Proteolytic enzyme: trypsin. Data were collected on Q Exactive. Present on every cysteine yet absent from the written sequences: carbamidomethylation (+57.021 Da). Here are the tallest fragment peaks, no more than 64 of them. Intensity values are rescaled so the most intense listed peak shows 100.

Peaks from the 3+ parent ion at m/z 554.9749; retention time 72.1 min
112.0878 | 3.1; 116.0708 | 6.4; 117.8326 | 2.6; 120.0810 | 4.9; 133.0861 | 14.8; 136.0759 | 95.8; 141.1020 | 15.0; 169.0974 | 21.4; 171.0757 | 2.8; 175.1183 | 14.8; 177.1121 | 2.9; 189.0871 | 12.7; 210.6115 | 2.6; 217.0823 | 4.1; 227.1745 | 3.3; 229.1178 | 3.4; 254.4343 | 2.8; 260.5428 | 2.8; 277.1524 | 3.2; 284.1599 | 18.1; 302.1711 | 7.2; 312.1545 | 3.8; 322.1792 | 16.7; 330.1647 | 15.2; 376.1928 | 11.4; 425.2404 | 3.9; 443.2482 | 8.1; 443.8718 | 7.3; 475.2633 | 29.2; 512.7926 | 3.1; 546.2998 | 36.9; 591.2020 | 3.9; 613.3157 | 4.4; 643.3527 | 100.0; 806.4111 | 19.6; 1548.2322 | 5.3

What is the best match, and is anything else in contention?
1. STLLTDILYPAVSNR (confidence 99%)

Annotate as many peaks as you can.
175.1183 (y1 +R), 376.1928 (y3 +SN), 475.2633 (y4 +V), 546.2998 (y5 +A), 643.3527 (y6 +P), 322.1792 (y6++), 806.4111 (y7 +Y), 189.0871 (b2 +ST), 302.1711 (b3 +L), 171.0757 (b2-H2O), 284.1599 (b3-H2O), 613.3157 (b6-H2O), 141.1020 (int. PA-CO), 169.0974 (int. PA), 217.0823 (int. TD), 227.1745 (int. LL), 229.1178 (int. DI), 277.1524 (int. LY), 312.1545 (int. LTD-H2O), 330.1647 (int. LTD), 443.2482 (int. LLTD), 112.0878 (imm R-NH3), 136.0759 (imm Y)